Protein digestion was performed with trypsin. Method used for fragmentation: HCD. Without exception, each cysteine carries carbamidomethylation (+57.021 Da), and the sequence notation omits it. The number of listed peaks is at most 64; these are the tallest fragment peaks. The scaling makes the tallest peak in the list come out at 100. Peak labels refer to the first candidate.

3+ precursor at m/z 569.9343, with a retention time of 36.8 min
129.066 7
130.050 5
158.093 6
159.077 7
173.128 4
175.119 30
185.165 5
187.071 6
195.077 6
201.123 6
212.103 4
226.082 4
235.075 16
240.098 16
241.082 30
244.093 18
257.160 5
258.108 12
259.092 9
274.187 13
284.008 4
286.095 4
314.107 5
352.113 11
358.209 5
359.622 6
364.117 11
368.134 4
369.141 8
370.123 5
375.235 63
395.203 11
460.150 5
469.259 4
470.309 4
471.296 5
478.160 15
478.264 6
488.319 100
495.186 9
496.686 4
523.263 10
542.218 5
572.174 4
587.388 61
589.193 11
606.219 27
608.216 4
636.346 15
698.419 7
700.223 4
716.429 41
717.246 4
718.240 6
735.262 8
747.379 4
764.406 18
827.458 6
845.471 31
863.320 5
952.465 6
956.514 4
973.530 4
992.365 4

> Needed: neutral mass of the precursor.
That works out to 1706.781 Da: (m/z − 1.00728) × 3.

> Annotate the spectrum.
175.119	y1
274.187	y2
375.235	y3
488.319	y4
587.388	y5
716.429	y6
845.471	y7
973.530	y8
235.075	b2
364.117	b3
478.160	b4
606.219	b5
735.262	b6
863.320	b7
992.365	b8
158.093	y1-NH3
257.160	y2-NH3
358.209	y3-NH3
470.309	y4-H2O
471.296	y4-NH3
698.419	y6-H2O
827.458	y7-H2O
478.264	y8-H2O^2+
460.150	b4-H2O
542.218	b5-CH4SO
589.193	b5-NH3
717.246	b6-H2O
718.240	b6-NH3
173.128	int. TV-CO
201.123	int. TV
226.082	int. EN-H2O
240.098	int. QE-H2O
241.082	int. EE-H2O
244.093	int. EN
258.108	int. QE
259.092	int. EE

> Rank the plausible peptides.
{"M(ox)SENQEQEEVITVR": "confident"}

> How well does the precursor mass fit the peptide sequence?
With a calculated m/z of 569.9333, the error comes to +1.7 ppm.

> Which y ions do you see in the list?
y1, y2, y3, y4, y5, y6, y7 and y8.

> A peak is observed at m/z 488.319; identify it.
The signal at m/z 488.319 corresponds to y4, namely the last 4 residues (ITVR), charge 1+.